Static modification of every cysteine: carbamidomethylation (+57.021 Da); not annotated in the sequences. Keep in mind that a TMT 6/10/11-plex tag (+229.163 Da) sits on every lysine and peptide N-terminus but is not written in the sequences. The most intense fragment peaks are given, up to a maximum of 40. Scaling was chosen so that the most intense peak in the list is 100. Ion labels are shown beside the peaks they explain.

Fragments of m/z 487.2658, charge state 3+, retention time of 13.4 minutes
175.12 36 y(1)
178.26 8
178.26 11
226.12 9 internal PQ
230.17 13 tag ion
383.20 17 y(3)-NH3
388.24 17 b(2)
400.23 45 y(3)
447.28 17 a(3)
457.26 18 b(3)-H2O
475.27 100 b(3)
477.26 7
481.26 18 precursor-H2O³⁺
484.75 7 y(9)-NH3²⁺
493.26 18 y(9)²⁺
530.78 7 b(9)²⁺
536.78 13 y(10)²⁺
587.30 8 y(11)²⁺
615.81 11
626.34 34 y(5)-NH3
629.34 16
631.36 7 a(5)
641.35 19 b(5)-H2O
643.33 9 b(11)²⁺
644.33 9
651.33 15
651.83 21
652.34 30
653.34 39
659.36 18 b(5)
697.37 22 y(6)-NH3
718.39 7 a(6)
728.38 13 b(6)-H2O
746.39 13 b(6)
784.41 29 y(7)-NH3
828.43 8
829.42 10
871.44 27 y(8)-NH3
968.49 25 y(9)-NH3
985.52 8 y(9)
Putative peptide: GTSPSSASRPQR - very strong, 99%
Elemental formula: C56[13C]4H103N20[15N]O21 | Calculated mass: 1458.7742 Da | Error: +0.9 ppm | Explained intensity: 76% | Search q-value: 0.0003 | Measured neutral mass: 1458.776 Da

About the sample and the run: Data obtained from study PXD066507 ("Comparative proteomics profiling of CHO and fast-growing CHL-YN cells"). The sample is from Cricetulus griseus. RIPA lysis, DTT/iodoacetamide, SP3 cleanup, on-bead trypsin digestion, TMT10plex labelling, pooling, basic reversed-phase fractionation into 24 fractions; nanoLC C18 90 min gradient, Orbitrap Fusion Lumos, data-dependent top-15 HCD MS2. Proteolysis was carried out with trypsin. The measurements used Orbitrap Fusion Lumos as the mass spectrometer and HCD for fragmentation.